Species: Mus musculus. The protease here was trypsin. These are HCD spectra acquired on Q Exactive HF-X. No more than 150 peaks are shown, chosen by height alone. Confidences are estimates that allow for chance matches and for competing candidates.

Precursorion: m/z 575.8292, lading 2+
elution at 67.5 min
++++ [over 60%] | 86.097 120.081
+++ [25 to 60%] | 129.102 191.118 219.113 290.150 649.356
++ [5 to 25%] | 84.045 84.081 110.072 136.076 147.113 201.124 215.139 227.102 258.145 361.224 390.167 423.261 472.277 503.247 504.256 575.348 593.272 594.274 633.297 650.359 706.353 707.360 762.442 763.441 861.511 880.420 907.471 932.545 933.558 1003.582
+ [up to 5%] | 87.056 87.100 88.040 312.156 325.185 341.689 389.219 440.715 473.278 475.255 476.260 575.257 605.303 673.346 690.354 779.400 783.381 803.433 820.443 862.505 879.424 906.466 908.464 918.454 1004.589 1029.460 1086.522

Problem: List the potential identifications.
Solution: FAAVLPEYLK [99%]

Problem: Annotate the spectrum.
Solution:
imm(F) 120.081
imm(L/I) 86.097
b2 219.113
a2 191.118
y5 649.356
b3 290.150
y1-H2O 129.102
imm(Y) 136.076
y6 762.442
y8 932.545
y1 147.113
imm(K-NH3) 84.081
internal PEY 390.167
imm(E-H2O) 84.045
y5 iso1 650.359
internal PE 227.102
y7 861.511
y3 423.261
y6 iso1 763.441
a4 361.224
y9 1003.582
imm(L/I) iso1 87.100
b4 389.219
y5++ 325.185
y9 iso1 1004.589

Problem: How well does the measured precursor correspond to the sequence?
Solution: Using the theoretical m/z of 575.8290, one obtains an error of +0.4 ppm.

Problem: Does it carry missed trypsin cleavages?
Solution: No, none.

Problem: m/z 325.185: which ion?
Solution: Peak m/z 325.185 -> y5++: the last 5 residues (PEYLK), charge 2+.